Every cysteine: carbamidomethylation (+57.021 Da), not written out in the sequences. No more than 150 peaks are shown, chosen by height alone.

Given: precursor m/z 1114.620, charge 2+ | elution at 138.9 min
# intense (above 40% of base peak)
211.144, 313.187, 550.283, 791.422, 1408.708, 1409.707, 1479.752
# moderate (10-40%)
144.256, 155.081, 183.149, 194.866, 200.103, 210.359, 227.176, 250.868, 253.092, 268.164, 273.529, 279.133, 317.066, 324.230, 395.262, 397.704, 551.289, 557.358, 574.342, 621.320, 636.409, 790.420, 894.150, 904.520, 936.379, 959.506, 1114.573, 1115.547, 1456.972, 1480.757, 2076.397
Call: QALPILLAGANDFIGLASTGTGK [good]
Modified residues: none | Molecular formula: C100H166N26O31 | Species: Bdellovibrio bacteriovorus
Marked peaks: [(1409.707, "y15 13C"), (1479.752, "y16"), (313.187, "b3"), (1408.708, "y15"), (791.422, "y9"), (211.144, "LP internal"), (550.283, "y6"), (183.149, "LP-28 internal"), (621.320, "y7"), (324.230, "LPI internal"), (636.409, "b6"), (200.103, "b2"), (1480.757, "y16 13C"), (551.289, "y6 13C"), (227.176, "IL internal")]

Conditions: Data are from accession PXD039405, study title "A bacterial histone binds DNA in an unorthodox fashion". Sample conditions: organism: Bdellovibrio bacteriovorus; material: cells; extract: whole cell extract; method: Q Exactive, HCD, 120 min gradient. The digestion used trypsin. Fragmentation used: HCD.